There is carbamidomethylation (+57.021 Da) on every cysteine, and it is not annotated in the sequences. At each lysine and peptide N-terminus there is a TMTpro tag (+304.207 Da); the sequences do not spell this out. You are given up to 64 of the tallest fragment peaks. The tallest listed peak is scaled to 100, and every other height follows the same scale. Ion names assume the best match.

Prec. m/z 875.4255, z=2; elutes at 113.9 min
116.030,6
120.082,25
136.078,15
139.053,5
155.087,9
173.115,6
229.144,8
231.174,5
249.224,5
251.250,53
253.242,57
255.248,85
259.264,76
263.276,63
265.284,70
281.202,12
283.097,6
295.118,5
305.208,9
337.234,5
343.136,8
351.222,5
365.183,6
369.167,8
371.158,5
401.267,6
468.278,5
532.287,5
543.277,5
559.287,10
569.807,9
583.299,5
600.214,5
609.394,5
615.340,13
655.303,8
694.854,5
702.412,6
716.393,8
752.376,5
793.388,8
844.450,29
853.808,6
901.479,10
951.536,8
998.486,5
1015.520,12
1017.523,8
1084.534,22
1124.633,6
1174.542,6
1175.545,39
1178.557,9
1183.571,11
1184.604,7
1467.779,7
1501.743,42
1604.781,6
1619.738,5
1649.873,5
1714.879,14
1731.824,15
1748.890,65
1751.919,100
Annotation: 468.278 is b1, 615.340 is b2, 716.393 is b3, 844.450 is b4, 901.479 is b5, 1015.520 is b6, 1175.545 is b7, 1501.743 is b10, 998.486 is b6-NH3, 120.082 is Imm-F, 136.078 is Imm-Y
ID: YFTQGNCVNLTE - firm
Chemical formula: C70[13C]7H117N17[15N]2O25S; Monoisotopic mass: 1748.8364 Da; Precursor mass error: +0.0 ppm; Bonds covered: 8 of 11; Neutral mass: 1748.836 Da; Termini: one end was not made by the enzyme

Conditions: Organism of origin: Cricetulus griseus. Conditions of this sample: run type: fraction series; strain: CHO-K1 GS; material: cells; extract: tryptic peptides, high pH reversed-phase fraction; fraction: fraction 2. The digestion used trypsin. Recorded on timsTOF Pro.